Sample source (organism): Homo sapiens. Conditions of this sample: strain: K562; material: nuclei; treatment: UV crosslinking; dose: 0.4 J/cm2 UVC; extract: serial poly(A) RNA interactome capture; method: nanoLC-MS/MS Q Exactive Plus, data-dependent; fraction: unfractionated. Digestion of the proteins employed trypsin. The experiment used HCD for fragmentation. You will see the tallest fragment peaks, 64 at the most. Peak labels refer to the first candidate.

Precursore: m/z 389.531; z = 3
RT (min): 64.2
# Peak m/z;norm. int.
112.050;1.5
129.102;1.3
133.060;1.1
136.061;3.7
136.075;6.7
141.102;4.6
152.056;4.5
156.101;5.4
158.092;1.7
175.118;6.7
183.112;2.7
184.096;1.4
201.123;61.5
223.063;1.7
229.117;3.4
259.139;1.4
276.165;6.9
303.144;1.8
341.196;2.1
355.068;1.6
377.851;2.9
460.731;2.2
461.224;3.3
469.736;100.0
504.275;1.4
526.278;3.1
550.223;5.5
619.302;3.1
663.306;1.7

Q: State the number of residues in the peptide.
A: It contains 9 residues.

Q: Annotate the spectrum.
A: y7++ = 469.736, a2 = 201.123, y2 = 276.165, y1 = 175.118, imm Y = 136.075, int(YRDD) = 550.223, b2 = 229.117, y7-NH3++ = 461.224, y8++ = 526.278, y5 = 619.302, y7-H2O++ = 460.731, b5 = 663.306, y1-NH3 = 158.092, y2-NH3 = 259.139, y4 = 504.275

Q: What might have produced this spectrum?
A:
1. DIYRDDITR (confident, 99%)